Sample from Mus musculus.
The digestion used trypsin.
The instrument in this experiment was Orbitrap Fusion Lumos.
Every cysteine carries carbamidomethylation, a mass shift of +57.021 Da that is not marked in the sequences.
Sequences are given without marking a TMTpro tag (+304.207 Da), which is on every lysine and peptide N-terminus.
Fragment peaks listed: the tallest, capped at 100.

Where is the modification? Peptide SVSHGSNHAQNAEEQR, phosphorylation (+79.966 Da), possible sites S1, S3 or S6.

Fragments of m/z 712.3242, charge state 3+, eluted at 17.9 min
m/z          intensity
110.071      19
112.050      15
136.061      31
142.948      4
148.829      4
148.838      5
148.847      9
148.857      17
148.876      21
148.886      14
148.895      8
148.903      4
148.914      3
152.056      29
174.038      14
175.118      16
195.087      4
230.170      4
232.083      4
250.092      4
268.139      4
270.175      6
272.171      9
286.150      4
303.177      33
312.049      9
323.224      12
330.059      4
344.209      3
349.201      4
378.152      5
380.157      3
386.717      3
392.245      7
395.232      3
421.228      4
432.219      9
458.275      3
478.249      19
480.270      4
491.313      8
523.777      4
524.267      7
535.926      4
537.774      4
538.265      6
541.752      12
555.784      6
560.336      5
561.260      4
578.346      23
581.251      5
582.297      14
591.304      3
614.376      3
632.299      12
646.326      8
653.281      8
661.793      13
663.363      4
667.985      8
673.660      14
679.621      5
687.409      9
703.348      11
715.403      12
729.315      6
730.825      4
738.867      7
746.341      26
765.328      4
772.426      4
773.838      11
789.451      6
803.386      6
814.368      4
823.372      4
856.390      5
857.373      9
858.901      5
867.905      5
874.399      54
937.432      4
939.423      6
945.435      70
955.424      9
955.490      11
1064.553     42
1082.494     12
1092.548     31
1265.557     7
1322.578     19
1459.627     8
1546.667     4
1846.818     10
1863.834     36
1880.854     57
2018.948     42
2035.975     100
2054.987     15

Judged by b3 at 578.346, b4 at 715.403 and b5 at 772.426, the fit is to S6 and not to S3. Checked against b2 at 491.313, b3 at 578.346 and b4 at 715.403: S6 fits, no fit for S1. The answer is S6, corresponding to SVSHGS[Phospho]NHAQNAEEQR.

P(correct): 0.99
Assignments: imm H at 110.071, y1 at 175.118, internal HG at 195.087, y2-NH3 at 286.150, y2 at 303.177, b4-H2O++ at 349.201, b5++ at 386.717, b1 at 392.245, b6-H3PO4++ at 421.228, y3 at 432.219, b7-H3PO4++ at 478.249, b2 at 491.313, y9++ at 541.752, b3-H2O at 560.336, y4 at 561.260, b3 at 578.346, b9-H3PO4++ at 582.297, y5 at 632.299, b10-H3PO4++ at 646.326, y12-H3PO4++ at 661.793, a4 at 687.409, b11-H3PO4++ at 703.348, b4 at 715.403, y6-NH3 at 729.315, b12-H3PO4++ at 738.867, y6 at 746.341, b5 at 772.426, y14-H3PO4++ at 773.838, b13-H3PO4++ at 803.386, y15-H3PO4++ at 823.372, y7-H2O at 856.390, y7-NH3 at 857.373, b14-H3PO4++ at 867.905, y7 at 874.399, b6 at 939.423, y8 at 945.435, b7-H3PO4 at 955.490, y9 at 1082.494, b8-H3PO4 at 1092.548, y11-H3PO4 at 1265.557, y12-H3PO4 at 1322.578, y13-H3PO4 at 1459.627, y14-H3PO4 at 1546.667